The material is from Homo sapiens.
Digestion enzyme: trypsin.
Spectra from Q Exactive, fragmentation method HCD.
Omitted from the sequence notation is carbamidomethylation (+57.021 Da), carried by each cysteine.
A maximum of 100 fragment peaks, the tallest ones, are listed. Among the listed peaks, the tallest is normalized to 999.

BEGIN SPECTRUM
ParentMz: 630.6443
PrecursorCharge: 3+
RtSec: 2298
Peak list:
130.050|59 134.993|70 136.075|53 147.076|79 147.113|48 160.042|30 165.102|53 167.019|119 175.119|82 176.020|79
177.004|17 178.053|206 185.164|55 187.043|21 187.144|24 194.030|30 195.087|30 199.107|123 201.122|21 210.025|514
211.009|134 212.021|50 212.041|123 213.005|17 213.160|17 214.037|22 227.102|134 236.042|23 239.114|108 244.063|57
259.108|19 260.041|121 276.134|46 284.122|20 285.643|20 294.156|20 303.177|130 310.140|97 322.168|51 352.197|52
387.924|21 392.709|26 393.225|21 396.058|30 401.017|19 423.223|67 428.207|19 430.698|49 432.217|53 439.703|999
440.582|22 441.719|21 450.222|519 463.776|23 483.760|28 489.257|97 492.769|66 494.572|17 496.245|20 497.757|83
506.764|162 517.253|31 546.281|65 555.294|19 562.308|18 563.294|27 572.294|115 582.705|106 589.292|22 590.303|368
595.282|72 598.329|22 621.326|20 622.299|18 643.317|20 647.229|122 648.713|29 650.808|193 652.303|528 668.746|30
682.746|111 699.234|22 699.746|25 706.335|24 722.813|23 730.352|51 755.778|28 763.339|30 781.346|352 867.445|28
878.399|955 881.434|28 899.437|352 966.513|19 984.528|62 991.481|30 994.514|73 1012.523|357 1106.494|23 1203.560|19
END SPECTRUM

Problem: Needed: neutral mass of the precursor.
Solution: Neutral mass: 1888.911 Da; formula: (m/z − 1.00728) × 3.

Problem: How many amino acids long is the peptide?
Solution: 16 amino acid residues.

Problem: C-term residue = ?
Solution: Residue: arginine (R).

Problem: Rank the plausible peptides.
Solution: THLHTPPDLPEGYEQR
ID confidence: 99%
Close rivals: n/a

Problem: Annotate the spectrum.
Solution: immonium Y (136.075), y_1 (175.119), internal-TP (199.107), internal-PE (227.102), b_2 (239.114), internal-PEG (284.122), y_2 (303.177), internal-PPD (310.140), b_3 (352.197), b_7^2 (392.709), internal-PPDL (423.223), y_7-H2O^2 (430.698), y_3 (432.217), y_7^2 (439.703), b_8^2 (450.222), b_4 (489.257), y_8^2 (496.245), b_9-H2O^2 (497.757), b_9^2 (506.764), b_10-H2O^2 (546.281), b_10^2 (555.294), a_5 (562.308), b_5-H2O (572.294), b_5 (590.303), y_4 (595.282), y_11^2 (650.808), y_5 (652.303), y_6-H2O (763.339), y_6 (781.346), y_7 (878.399), b_8 (899.437), a_9 (984.528), y_8 (991.481), b_9-H2O (994.514), b_9 (1012.523), y_10 (1203.560)

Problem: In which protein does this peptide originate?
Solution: E3 ubiquitin-protein ligase SMURF2 (SMURF2, Q9HAU4), residues 245 to 260.

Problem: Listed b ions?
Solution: b2, b3, b4, b5, b7, b8, b9 and b10.